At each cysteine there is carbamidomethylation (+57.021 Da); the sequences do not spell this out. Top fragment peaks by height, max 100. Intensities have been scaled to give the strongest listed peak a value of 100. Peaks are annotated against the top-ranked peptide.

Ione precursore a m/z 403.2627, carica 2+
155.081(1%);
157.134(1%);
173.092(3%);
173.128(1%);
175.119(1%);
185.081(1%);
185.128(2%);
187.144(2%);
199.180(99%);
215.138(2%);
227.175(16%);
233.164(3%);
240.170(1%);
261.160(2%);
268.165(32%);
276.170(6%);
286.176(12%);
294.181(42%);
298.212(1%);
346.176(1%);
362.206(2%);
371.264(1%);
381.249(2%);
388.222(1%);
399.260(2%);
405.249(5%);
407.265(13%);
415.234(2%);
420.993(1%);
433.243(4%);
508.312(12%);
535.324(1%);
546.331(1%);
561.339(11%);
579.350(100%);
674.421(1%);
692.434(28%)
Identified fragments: {"int(AT-H2O)": 155.08, "int(IA-CO)": 157.13, "int(AT)": 173.09, "int(IA)": 185.13, "int(TL-CO)": 187.14, "a2": 199.18, "int(TL)": 215.14, "b2": 227.18, "int(LF-CO)": 233.16, "int(LF)": 261.16, "int(IAT-H2O)": 268.17, "y2-H2O": 276.17, "int(IAT)": 286.18, "y2": 294.18, "b3": 298.21, "int(TLF)": 362.21, "a4": 371.26, "b4-H2O": 381.25, "b4": 399.26, "y3": 407.27, "int(ATLF)": 433.24, "y4": 508.31, "y5-H2O": 561.34, "y5": 579.35, "y6-H2O": 674.42, "y6": 692.43}
Call: LIATLFK
P(correct): 99%
Could also be: none
PTMs: none
Formula: C40H68N8O9
Theoretical neutral mass: 804.5109 Da
Backbone bonds with an ion: 5 of 6
Protein's organism: Aquifex aeolicus
Order not shown by the fragments: F6-K7

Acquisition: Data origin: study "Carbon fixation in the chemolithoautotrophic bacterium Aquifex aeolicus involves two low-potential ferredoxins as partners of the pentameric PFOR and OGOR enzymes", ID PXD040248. Source species: Aquifex aeolicus. The sample: strain: VF5; material: cells; medium: SME mineral medium with H2/CO2 and thiosulfate; time: late exponential phase; extract: soluble fraction. Peptides were produced with trypsin as the protease. The spectra come from Q Exactive, and fragmentation was by HCD.